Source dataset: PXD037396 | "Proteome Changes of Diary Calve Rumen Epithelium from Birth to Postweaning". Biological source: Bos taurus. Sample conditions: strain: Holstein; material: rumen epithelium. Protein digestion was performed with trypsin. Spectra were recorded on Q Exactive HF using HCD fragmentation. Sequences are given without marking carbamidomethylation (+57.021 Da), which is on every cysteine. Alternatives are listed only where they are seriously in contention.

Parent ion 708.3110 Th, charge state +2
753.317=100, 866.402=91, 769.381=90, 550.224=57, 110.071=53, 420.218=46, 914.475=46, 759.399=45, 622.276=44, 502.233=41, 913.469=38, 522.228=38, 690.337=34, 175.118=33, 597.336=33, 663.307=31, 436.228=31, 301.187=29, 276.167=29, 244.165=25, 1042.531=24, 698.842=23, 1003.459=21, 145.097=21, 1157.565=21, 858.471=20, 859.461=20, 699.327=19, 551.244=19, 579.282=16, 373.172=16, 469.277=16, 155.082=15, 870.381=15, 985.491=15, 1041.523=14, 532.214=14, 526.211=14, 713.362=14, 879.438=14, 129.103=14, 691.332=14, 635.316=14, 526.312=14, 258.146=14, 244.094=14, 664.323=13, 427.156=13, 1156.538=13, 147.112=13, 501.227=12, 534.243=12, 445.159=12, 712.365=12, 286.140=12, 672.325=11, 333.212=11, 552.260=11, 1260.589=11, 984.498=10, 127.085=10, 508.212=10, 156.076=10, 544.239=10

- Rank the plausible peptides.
  (pyro)-QAETHLMSDGTSR [almost certain, 99%]

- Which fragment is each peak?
  immonium H 110.071
a2 155.082
y1 175.118
y4 420.218
y9^2 502.233
a5 522.228
b5-H2O 532.214
y10-NH3^2 544.239
b5 550.224
y6 622.276
a6 635.316
b6 663.307
y7 753.317
y8 866.402
y9 1003.459

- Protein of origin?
  Alcohol dehydrogenase 6 (class V) (ADH6, A0ABI0P400), residues 119 to 131.

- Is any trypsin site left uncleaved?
  Zero.

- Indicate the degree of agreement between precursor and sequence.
  Theoretical m/z = 708.3146, thus error = -5.1 ppm.